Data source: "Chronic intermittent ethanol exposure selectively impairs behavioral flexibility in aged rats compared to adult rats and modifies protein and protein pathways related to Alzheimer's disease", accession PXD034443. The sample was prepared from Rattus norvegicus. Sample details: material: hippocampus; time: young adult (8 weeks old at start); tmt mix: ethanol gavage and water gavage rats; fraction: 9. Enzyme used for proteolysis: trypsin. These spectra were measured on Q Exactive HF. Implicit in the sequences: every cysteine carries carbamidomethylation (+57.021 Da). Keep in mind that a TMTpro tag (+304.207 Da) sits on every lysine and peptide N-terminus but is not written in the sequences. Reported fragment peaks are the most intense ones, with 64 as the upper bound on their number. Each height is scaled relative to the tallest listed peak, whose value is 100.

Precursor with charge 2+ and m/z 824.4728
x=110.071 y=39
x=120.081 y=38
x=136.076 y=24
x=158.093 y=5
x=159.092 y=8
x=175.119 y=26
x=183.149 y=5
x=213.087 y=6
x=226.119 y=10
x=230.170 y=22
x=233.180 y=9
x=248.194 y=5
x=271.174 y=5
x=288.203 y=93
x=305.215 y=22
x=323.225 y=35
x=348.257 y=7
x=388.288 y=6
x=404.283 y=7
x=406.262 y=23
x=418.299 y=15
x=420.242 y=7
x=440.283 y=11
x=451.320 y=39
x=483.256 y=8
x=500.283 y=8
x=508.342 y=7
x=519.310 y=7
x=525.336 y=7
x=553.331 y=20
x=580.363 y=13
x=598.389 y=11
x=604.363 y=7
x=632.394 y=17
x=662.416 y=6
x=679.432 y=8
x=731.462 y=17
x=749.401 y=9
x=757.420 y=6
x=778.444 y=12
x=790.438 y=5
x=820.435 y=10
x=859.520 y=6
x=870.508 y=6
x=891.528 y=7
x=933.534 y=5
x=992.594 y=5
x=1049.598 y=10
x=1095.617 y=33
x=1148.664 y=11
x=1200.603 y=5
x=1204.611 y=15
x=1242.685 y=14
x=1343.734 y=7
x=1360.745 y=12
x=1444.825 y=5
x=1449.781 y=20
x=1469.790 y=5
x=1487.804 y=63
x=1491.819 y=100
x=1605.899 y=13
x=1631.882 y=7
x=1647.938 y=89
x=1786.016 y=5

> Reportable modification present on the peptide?
No, none.

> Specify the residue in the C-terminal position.
Arginine (R).

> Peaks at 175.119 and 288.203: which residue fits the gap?
The residue mass of leucine or isoleucine (L/I) is 113.084, which matches the gap of 113.084.

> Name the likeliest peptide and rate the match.
TFPQLSAVPDIR (99%)

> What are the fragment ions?
175.119 → y1
288.203 → y2
500.283 → y4
757.420 → y7
870.508 → y8
1095.617 → y10
1242.685 → y11
406.262 → b1
553.331 → b2
778.444 → b4
891.528 → b5
1049.598 → b7
1148.664 → b8
1360.745 → b10
158.093 → y1-NH3
271.174 → y2-NH3
483.256 → y4-NH3
525.336 → a2
1647.938 → precursor
120.081 → imm. F
305.215 → intact tag

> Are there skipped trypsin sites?
No missed sites.

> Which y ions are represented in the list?
y1, y2, y4, y7, y8, y10 and y11.

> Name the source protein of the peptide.
D-glutamate cyclase, mitochondrial (Dglucy, D4A9W3), residues 87 to 98.

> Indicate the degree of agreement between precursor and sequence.
The calculated m/z comes out at 824.4731, for an error of -0.4 ppm.